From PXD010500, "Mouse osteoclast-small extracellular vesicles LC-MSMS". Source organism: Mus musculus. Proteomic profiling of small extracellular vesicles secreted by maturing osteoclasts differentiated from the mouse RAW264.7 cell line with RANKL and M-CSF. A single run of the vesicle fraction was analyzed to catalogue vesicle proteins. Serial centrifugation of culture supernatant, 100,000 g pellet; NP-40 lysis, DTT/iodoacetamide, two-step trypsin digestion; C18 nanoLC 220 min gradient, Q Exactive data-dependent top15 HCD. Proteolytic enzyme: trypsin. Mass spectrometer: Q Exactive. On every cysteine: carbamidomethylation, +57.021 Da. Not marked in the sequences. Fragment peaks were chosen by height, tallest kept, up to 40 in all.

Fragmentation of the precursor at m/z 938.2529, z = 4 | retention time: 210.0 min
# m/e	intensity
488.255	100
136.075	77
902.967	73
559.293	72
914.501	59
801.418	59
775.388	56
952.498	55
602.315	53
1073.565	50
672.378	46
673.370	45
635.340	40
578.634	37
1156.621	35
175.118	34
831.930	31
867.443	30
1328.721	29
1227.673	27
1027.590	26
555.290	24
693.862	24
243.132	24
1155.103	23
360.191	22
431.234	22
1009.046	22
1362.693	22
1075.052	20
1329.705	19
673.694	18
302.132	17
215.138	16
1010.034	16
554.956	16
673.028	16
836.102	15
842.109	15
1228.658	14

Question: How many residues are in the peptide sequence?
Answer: The peptide has 36 residues.

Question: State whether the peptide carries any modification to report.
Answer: No, none.

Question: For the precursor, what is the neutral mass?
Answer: Neutral mass = 4 × (m/z − 1.00728) = 3748.982 Da.

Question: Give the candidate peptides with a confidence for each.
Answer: KGNYSERVGAGAPVYLAAVLEYLTAEILELAGNAAR (99%)

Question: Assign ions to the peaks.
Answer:
- y5, 488.255
- immonium Y, 136.075
- b18^2+, 902.967
- y6, 559.293
- y9, 914.501
- y8, 801.418
- b15^2+, 775.388
- b19^2+, 952.498
- b18^3+, 602.315
- b21^2+, 1073.565
- y7, 672.378
- b19^3+, 635.340
- b17^3+, 578.634
- y11, 1156.621
- y1, 175.118
- b16^2+, 831.930
- b17^2+, 867.443
- y13, 1328.721
- y12, 1227.673
- y10, 1027.590
- b16^3+ isotope, 555.290
- b14^2+, 693.862
- int(LE), 243.132
- b22^2+, 1155.103
- int(PVY), 360.191
- y4, 431.234
- b20^2+, 1009.046
- int(TAE), 302.132
- int(LT), 215.138
- b16^3+, 554.956
- b20^3+, 673.028